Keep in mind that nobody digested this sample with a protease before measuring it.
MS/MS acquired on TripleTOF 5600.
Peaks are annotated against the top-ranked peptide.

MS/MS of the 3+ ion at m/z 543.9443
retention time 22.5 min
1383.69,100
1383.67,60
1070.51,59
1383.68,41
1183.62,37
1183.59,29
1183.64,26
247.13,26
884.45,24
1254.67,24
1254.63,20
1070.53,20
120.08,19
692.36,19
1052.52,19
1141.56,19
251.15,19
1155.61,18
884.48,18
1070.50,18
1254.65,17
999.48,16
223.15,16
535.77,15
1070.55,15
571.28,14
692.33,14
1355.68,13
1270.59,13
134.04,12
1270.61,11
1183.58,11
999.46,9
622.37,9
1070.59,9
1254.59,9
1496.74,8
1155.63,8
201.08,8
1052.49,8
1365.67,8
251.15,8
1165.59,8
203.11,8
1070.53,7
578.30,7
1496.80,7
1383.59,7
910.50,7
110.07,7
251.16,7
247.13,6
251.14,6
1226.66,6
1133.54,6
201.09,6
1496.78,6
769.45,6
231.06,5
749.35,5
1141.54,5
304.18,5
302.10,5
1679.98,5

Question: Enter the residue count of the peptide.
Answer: Peptide length = 15 residues.

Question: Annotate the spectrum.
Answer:
y1 +D 134.04
y2 +L 247.13
b2 +HL 251.15
b6 622.37
b7 +F 769.45
b8 +D 884.45
b9 +D 999.48
b10 +A 1070.53
b10 2+ 535.77
b11 +I 1183.62
b12 +A 1254.65
b13 +E 1383.69
b14 +L 1496.78
b3-H2O 304.18
b10-H2O 1052.52
b11-H2O 1165.59
b13-H2O 1365.67
a2 223.15
a11 1155.61
a12 1226.66
imm(H) 110.07
imm(F) 120.08

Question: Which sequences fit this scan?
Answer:
  HLAKTAFDDAIAELD - 0.99

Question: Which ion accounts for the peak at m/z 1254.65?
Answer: m/z 1254.65 is due to b12, that is, the first 12 residues (HLAKTAFDDAIA), charge 1+.

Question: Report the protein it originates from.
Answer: 14-3-3 protein gamma (YWHAG, P61981), residues 195 to 209.

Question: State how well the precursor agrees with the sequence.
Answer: Taking 543.9421 as the calculated m/z, the error equals +4.0 ppm.